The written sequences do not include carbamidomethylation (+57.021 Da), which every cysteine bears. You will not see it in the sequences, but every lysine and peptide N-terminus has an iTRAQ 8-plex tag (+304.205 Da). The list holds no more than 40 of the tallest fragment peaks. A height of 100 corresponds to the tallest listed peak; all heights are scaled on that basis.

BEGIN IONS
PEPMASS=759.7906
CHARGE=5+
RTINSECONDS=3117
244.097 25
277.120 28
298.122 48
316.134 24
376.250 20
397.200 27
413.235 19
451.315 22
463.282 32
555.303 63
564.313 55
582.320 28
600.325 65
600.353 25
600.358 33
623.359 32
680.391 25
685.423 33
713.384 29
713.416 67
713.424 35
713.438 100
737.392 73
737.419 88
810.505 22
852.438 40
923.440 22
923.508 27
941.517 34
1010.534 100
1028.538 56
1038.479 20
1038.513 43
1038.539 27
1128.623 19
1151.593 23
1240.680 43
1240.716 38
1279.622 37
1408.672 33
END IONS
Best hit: ASHLPMSVIIVGVGGADFEAMEQLDADGGPLHTR
Est. probability: 0.90
Elemental formula: C158[13C]7H264N45[15N]O52S2 | Intensity explained: 58% | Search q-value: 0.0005 | Protein's organism: Felis catus | Residues the ladder does not order: H3-L4, P5-M6, I10-A20, D25-A26, P30-R34
Fragment matches: y5 at 623.359, y6 at 680.391, y7 at 737.392, y8 at 852.438, y10 at 1038.513, y11 at 1151.593, y12 at 1279.622, y13 at 1408.672, b1 at 376.250, b2 at 463.282, b4 at 713.424, b6 at 941.517, b7 at 1028.538, b8++ at 564.313, b9 at 1240.716, b20++ at 1128.623, b3-H2O at 582.320, b6-H2O at 923.508, b7-H2O at 1010.534, b8-H2O++ at 555.303, internal FE at 277.120, internal PMS-H2O at 298.122, internal PMS at 316.134

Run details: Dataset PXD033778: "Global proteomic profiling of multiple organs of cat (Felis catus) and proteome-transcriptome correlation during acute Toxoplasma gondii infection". Derived from Felis catus. Sample conditions: time: 7 days post-infection. Proteolytic enzyme: trypsin. What were the spectra measured on? TripleTOF 5600.